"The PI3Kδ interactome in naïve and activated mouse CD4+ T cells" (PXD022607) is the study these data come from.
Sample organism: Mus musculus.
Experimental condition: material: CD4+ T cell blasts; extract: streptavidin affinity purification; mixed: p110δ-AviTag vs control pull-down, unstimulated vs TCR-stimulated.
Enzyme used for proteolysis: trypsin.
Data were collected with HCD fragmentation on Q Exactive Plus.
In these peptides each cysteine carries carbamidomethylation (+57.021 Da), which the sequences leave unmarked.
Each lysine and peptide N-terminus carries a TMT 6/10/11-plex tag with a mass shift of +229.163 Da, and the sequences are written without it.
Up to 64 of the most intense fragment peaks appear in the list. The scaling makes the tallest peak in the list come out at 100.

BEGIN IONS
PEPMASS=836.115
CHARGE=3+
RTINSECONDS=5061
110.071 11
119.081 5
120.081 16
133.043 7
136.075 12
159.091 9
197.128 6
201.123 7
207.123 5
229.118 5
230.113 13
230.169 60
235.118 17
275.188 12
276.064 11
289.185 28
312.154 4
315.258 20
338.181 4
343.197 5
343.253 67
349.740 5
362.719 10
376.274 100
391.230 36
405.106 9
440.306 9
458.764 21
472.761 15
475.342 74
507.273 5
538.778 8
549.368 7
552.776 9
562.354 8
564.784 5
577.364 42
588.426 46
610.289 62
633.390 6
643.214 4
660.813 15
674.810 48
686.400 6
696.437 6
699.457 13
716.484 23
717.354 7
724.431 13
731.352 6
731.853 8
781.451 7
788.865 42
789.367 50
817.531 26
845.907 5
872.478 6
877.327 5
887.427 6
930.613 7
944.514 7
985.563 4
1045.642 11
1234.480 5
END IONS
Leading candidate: IPHFGYCDEIDLTQLVK - 99%
Mods: only the fixed ones; Chemical formula: C109[13C]8H182N24[15N]2O32S; Intensity explained: 86%; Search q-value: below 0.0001; Protein: Lipoamide acyltransferase component of branched-chain alpha-keto acid dehydrogenase complex, mitochondrial (Dbt, P53395); Location: 273-289; Taxon: Mus musculus; Observed mass: 2505.323 Da
Identified fragments:
y1: 376.27
y2: 475.34
y3: 588.43
y4: 716.48
y5: 817.53
y6: 930.61
y7: 1045.64
b1: 343.25
b2: 440.31
b3: 577.36
b3 2+: 289.19
b4: 724.43
b4 2+: 362.72
b5: 781.45
b5 2+: 391.23
b6: 944.51
b6 2+: 472.76
b7 2+: 552.78
b8 2+: 610.29
b9 2+: 674.81
b10 2+: 731.35
b11 2+: 788.87
y4-NH3: 699.46
a1: 315.26
a3: 549.37
a4: 696.44
ID-CO internal: 201.12
PH-CO internal: 207.12
ID internal: 229.12
TQ internal: 230.11
PH internal: 235.12
CD internal: 276.06
LTQ internal: 343.20
CDE internal: 405.11
immonium H: 110.07
immonium F: 120.08
immonium C(cam): 133.04
immonium Y: 136.08
whole tag: 230.17
b10 2+ 13C: 731.85
b11 2+ 13C: 789.37